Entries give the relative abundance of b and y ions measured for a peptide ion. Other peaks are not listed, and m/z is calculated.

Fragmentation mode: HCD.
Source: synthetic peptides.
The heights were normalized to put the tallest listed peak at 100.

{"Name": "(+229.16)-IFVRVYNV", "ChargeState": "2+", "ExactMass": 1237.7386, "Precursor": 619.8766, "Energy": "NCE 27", "peak_list": [[118.09, 4, "y1"], [232.13, 42, "y2"], [343.25, 100, "b1"], [373.25, 42, "b4²⁺"], [395.19, 9, "y3"], [422.78, 19, "b5²⁺"], [490.32, 31, "b2"], [504.32, 33, "b6²⁺"], [561.34, 96, "b7²⁺"], [589.39, 15, "b3"], [650.36, 10, "y5"], [745.49, 5, "b4"], [749.43, 8, "y6"], [896.50, 61, "y7"]]}

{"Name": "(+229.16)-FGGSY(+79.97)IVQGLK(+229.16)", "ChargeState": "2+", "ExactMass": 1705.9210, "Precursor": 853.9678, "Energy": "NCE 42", "peak_list": [[376.28, 100, "y1"], [377.24, 55, "b1"], [434.26, 34, "b2"], [489.36, 23, "y2"], [491.28, 25, "b3"], [546.38, 66, "y3"], [578.31, 33, "b4"], [674.44, 37, "y4"], [773.51, 25, "y5"], [821.34, 30, "b5"], [886.59, 6, "y6"], [934.43, 23, "b6"], [1033.50, 15, "b7"], [1129.62, 1, "y7"], [1161.55, 7, "b8"], [1218.58, 4, "b9"], [1273.68, 2, "y9"], [1330.70, 3, "y10"], [1331.66, 4, "b10"]]}

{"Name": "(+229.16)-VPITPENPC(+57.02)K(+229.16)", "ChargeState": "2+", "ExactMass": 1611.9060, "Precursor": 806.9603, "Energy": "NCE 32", "peak_list": [[329.24, 100, "b1"], [376.28, 20, "y1"], [426.29, 4, "b2"], [487.25, 8, "y6²⁺"], [536.31, 3, "y2"], [537.78, 6, "y7²⁺"], [539.38, 10, "b3"], [633.36, 56, "y3"], [640.42, 15, "b4"], [642.84, 10, "y9²⁺"], [747.40, 20, "y4"], [866.52, 4, "b6"], [876.44, 3, "y5"], [973.50, 59, "y6"], [980.56, 5, "b7"], [1074.55, 16, "y7"], [1187.63, 3, "y8"], [1284.68, 77, "y9"]]}

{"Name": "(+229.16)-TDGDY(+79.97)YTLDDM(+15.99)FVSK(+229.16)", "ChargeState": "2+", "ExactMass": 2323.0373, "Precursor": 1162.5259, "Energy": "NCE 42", "peak_list": [[331.22, 26, "b1"], [376.28, 53, "y1"], [446.24, 100, "b2"], [463.31, 60, "y2"], [503.27, 12, "b3"], [562.38, 24, "y3"], [618.29, 80, "b4"], [709.44, 16, "y4"], [861.32, 16, "b5"], [1024.39, 10, "b6"], [1125.43, 4, "b7"], [1238.52, 3, "b8"], [1353.54, 8, "b9"], [1468.57, 6, "b10"]]}

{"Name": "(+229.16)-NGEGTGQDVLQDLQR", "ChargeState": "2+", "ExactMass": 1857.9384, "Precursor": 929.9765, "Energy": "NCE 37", "peak_list": [[175.12, 49, "y1"], [303.18, 10, "y2"], [344.21, 34, "b1"], [401.23, 16, "b2"], [416.26, 100, "y3"], [530.28, 38, "b3"], [531.29, 20, "y4"], [587.30, 15, "b4"], [659.35, 8, "y5"], [688.35, 18, "b5"], [745.37, 9, "b6"], [772.43, 11, "y6"], [871.50, 51, "y7"], [873.43, 11, "b7"], [986.53, 8, "y8"], [988.45, 61, "b8"], [1087.52, 18, "b9"], [1114.59, 2, "y9"], [1171.61, 8, "y10"], [1200.61, 9, "b10"], [1272.65, 3, "y11"], [1328.66, 3, "b11"], [1329.68, 15, "y12"], [1443.69, 10, "b12"], [1458.72, 2, "y13"], [1515.74, 7, "y14"]]}

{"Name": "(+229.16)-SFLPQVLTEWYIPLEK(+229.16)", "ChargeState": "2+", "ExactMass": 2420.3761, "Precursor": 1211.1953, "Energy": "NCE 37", "peak_list": [[317.20, 28, "b1"], [376.28, 35, "y1"], [464.27, 67, "b2"], [505.32, 14, "y2"], [577.35, 66, "b3"], [618.40, 3, "y3"], [715.46, 100, "y4"], [802.47, 26, "b5"], [828.54, 13, "y5"], [901.53, 18, "b6"], [991.60, 4, "y6"], [1014.62, 9, "b7"], [1115.67, 5, "b8"], [1177.68, 5, "y7"], [1244.71, 11, "b9"], [1407.77, 3, "y9"], [1430.79, 4, "b10"], [1520.86, 3, "y10"], [1593.85, 3, "b11"]]}

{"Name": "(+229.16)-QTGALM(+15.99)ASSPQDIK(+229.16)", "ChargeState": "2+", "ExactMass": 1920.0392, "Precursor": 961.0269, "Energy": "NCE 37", "peak_list": [[358.23, 56, "b1"], [376.28, 71, "y1"], [459.28, 19, "b2"], [489.36, 100, "y2"], [516.30, 24, "b3"], [587.34, 56, "b4"], [604.39, 18, "y3"], [700.42, 38, "b5"], [732.45, 3, "y4"], [829.50, 50, "y5"], [847.45, 7, "b6"], [916.53, 17, "y6"], [918.49, 6, "b7"], [1003.56, 14, "y7"], [1074.60, 12, "y8"], [1092.56, 2, "b9"], [1432.69, 1, "b12"]]}

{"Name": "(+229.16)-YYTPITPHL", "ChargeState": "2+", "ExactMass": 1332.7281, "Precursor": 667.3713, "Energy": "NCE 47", "peak_list": [[269.16, 71, "y2"], [366.21, 10, "y3"], [393.23, 86, "b1"], [556.30, 77, "b2"], [657.34, 100, "b3"], [754.40, 2, "b4"], [867.48, 9, "b5"], [968.53, 1, "b6"]]}